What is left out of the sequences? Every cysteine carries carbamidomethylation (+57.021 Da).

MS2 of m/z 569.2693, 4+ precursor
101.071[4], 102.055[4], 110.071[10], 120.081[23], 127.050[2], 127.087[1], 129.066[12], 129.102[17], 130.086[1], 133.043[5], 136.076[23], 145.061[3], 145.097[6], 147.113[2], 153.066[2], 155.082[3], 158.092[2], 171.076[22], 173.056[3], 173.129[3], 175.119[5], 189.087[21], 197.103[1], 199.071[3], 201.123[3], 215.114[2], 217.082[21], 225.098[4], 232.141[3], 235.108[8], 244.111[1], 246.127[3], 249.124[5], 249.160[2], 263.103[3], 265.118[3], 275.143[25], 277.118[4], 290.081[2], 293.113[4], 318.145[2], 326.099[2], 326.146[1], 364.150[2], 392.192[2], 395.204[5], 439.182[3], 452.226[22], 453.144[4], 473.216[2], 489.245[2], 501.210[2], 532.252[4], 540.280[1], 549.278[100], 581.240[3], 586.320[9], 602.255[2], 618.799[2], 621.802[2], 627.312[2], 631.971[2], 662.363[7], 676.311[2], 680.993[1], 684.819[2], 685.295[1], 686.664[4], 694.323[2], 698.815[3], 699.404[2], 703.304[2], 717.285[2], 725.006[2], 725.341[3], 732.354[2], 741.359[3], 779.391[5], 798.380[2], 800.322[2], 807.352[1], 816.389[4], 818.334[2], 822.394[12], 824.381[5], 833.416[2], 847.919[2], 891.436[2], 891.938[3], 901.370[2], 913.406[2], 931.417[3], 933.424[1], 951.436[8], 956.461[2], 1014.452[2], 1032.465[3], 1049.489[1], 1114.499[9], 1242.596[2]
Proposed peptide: TDFESHTTLKYECLPGYGR, confident, 99%
Mods: only the fixed ones | Elemental formula: C100H148N26O33S | Calculated monoisotopic mass: 2273.0423 Da | Precursor mass error: +2.6 ppm | Share of listed intensity explained: 73% | Cleavages seen: 17 of 18 | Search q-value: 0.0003 | Precursor neutral mass: 2273.048 Da | Stretches of unproven order: T8-L9
Identified fragments: y1 = 175.119, y2 = 232.141, y3 = 395.204, y4 = 452.226, y5 = 549.278, y5^2 = 275.143, y6 = 662.363, y7 = 822.394, y8 = 951.436, y9 = 1114.499, y10 = 1242.596, y10^2 = 621.802, y13^2 = 779.391, y14^2 = 847.919, y15^2 = 891.436, y17^3 = 686.664, y18^3 = 725.006, b2 = 217.082, b3 = 364.150, b6 = 717.285, b7 = 818.334, b9 = 1032.465, y1-17 = 158.092, y2-17 = 215.114, y5-17 = 532.252, y8-18 = 933.424, b2-18 = 199.071, b7-18 = 800.322, b8-18 = 901.370, b9-18 = 1014.452, b16-18^2 = 931.417, a2 = 189.087, internal PG-28 = 127.087, internal PG = 155.082, internal SH-28 = 197.103, internal SH = 225.098, internal DF-28 = 235.108, internal FE-28 = 249.124, internal DF = 263.103, internal YE-28 = 265.118, internal FE = 277.118, internal EC = 290.081, internal YE = 293.113, internal PGY = 318.145, internal SHT = 326.146, internal YEC = 453.144, internal FESH = 501.210, internal KYEC = 581.240, immonium E = 102.055, immonium H = 110.071, immonium F = 120.081, immonium C(cam) = 133.043, immonium Y = 136.076, y18^3 M+1 = 725.341, y15^2 M+1 = 891.938

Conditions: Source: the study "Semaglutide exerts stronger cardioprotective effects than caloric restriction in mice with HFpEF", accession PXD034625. Source species: Mus musculus. Sample details: material: blood plasma. The protease used was trypsin. How were the ions fragmented? By HCD.